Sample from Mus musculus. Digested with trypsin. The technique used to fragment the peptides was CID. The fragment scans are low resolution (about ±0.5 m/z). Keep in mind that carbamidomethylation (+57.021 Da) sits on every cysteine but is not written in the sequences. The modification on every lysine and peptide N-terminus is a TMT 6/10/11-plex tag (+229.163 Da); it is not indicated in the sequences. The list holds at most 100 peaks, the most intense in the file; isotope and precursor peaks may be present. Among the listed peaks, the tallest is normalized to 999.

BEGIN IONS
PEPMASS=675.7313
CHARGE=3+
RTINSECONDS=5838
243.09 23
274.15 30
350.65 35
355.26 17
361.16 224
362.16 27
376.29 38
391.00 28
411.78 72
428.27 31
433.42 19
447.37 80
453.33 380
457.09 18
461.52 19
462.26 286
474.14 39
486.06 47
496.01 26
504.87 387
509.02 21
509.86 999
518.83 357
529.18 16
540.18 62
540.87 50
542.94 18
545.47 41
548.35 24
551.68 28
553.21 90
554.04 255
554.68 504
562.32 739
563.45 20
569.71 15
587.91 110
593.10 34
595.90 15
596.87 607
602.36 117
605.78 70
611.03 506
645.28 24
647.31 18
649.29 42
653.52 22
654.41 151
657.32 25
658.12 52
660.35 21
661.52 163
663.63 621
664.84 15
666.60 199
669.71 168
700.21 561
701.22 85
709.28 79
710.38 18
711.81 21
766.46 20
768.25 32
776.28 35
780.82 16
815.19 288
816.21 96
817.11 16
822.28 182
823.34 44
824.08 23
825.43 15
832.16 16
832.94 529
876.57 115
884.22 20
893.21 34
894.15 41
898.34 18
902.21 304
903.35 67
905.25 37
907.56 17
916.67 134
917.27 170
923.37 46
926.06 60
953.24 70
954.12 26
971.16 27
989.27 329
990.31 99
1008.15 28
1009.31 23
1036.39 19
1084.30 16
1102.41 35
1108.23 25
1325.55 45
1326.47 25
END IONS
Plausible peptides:
#1 VVPALITLSSDPEISVR - 0.99
Modifications: only the fixed ones
Theoretical neutral mass: 2024.1720 Da
Error: +0.0 ppm
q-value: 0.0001
From protein: RAB11-binding protein RELCH (Relch, Q148V7)
Protein positions: 1004-1020
Neutral mass: 2024.172 Da
Residues the ladder does not order: V1-V2, P3-L5
Fragment assignments: 509.86: b8-H2O++, 562.32: b9++, 663.63: b11++, 596.87: b10-H2O++, 700.21: y6, 832.94: b14++, 518.83: b8++, 989.27: y9, 902.21: y8, 815.19: y7, 462.26: b7++, 361.16: y3, 822.28: b6, 917.27: b16-H2O++ or b16-NH3++, 669.71: parent-H2O+++, 654.41: b11-H2O++, 602.36: y11++, 876.57: b15++, 990.31: y9 isotope, 816.21: y7 isotope, 553.21: b9-H2O++, 701.22: y6 isotope, 709.28: b5, 605.78: b10++, 903.35: y8 isotope, 926.06: b16++, 923.37: b7, 1325.55: b11, 823.34: b6 isotope, 474.14: y4, 776.28: b13++, 1102.41: y10, 428.27: b2, 274.15: y2, 551.68: y10++, 362.16: y3 isotope, 1326.47: b11 isotope, 711.81: b12++, 710.38: b5 isotope